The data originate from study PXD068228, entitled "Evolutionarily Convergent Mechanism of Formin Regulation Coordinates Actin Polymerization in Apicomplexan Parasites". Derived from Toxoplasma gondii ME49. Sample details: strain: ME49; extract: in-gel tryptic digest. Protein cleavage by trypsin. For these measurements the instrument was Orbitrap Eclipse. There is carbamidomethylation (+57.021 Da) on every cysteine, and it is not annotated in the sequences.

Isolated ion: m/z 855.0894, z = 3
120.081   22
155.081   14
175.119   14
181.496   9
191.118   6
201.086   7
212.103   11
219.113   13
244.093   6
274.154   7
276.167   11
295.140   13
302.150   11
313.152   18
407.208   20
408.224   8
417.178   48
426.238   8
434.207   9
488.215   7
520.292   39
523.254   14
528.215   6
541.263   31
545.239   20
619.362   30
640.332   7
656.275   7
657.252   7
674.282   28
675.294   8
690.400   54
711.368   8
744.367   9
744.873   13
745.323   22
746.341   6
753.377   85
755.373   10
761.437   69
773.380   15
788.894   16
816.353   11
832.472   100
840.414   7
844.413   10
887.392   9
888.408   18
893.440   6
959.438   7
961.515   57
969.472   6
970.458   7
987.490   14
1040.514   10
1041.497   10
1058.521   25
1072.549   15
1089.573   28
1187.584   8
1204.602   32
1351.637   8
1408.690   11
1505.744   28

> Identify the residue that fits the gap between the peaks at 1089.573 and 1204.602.
The gap is 115.029, which matches aspartate (D), residue mass 115.027.

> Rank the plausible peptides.
1. FAEPNTIDVAPGFDQEAAAVLMTR, 0.99

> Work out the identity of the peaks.
y1 175.12 | y2 276.17 | y3 407.21 | y4 520.29 | y5 619.36 | y6 690.40 | y7 761.44 | y8 832.47 | y9 961.52 | y10 1089.57 | y11 1204.60 | y13 1408.69 | y14 1505.74 | y14^2 753.38 | y15^2 788.89 | b2 219.11 | b7 773.38 | b8 888.41 | b10 1058.52 | y8-NH3^2 408.22 | y10-NH3 1072.55 | y11-NH3 1187.58 | y14-H2O^2 744.37 | b7-H2O 755.37 | b9-H2O 969.47 | b9-NH3 970.46 | b10-H2O 1040.51 | b10-NH3 1041.50 | a2 191.12 | internal-PG 155.08 | internal-AE 201.09 | internal-PN 212.10 | internal-DQ 244.09 | internal-PNT-H2O 295.14 | internal-PGF 302.15 | internal-PNT 313.15 | internal-PGFD 417.18 | internal-PNTI 426.24 | internal-PNTID 541.26 | internal-PGFDQ 545.24 | internal-PNTIDV 640.33 | internal-PGFDQE 674.28 | Imm-F 120.08 | y14-H2O^2 iso1 744.87